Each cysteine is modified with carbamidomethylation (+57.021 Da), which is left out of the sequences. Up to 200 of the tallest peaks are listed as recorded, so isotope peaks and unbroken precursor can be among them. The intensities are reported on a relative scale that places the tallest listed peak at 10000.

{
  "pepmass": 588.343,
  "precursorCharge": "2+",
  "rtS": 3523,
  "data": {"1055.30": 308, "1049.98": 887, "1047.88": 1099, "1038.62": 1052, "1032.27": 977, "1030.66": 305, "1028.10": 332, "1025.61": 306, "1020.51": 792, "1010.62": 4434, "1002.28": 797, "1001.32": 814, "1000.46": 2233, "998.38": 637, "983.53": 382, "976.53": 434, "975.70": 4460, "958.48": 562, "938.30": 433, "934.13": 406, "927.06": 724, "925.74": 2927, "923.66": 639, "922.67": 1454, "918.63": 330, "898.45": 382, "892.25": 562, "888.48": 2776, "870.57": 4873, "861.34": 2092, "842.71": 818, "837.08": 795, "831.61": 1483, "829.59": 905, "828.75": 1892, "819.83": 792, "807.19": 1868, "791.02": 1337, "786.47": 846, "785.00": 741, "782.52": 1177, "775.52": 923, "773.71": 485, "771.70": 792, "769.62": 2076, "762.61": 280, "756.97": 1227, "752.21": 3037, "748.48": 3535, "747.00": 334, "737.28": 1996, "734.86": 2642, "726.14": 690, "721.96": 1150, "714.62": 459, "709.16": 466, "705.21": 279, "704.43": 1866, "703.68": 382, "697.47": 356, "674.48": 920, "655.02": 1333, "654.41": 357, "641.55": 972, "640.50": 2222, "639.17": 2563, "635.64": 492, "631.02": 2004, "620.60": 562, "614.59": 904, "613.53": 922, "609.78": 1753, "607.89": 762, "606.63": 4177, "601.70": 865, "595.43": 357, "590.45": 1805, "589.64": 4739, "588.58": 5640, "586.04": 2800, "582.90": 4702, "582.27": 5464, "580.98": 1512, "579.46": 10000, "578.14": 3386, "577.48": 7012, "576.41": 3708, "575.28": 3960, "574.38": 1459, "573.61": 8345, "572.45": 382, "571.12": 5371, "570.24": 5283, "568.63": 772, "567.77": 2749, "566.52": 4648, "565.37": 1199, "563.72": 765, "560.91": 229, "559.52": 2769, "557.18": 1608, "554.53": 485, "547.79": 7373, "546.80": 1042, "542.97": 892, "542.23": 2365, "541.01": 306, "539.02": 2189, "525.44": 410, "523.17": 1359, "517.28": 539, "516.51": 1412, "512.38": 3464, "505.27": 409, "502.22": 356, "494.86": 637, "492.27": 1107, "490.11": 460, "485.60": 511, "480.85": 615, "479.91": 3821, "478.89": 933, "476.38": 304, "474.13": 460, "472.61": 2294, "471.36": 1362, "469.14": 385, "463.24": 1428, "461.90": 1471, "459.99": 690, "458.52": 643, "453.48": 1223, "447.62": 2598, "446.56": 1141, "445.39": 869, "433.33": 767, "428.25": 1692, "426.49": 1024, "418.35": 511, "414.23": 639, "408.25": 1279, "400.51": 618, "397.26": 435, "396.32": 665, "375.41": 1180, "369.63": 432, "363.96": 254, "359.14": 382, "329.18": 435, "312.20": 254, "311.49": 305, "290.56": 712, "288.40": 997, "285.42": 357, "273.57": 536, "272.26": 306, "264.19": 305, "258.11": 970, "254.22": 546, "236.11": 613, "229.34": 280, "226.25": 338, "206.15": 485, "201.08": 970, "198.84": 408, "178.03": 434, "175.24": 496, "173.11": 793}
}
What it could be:
#1 SLNLFEIALR (high)
Matched intensity: 14%
Precursor neutral mass: 1174.671 Da
Matched peaks: 173.11 is a2 | 175.24 is y1 | 201.08 is b2 | 288.40 is y2 | 359.14 is y3 | 428.25 is b4 | 575.28 is b5 | 579.46 is precursor-H2O++ | 704.43 is b6 | 748.48 is y6 | 861.34 is y7 | 888.48 is b8 | 975.70 is y8 | 976.53 is y8 isotope | 983.53 is b9-H2O

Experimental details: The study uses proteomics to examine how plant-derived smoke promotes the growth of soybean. Conditions of this sample: organism: Glycine max (soybean). Digestion of the proteins employed trypsin. The spectra were recorded on LTQ Orbitrap. Fragments were measured at unit resolution, so match them within 0.5 m/z.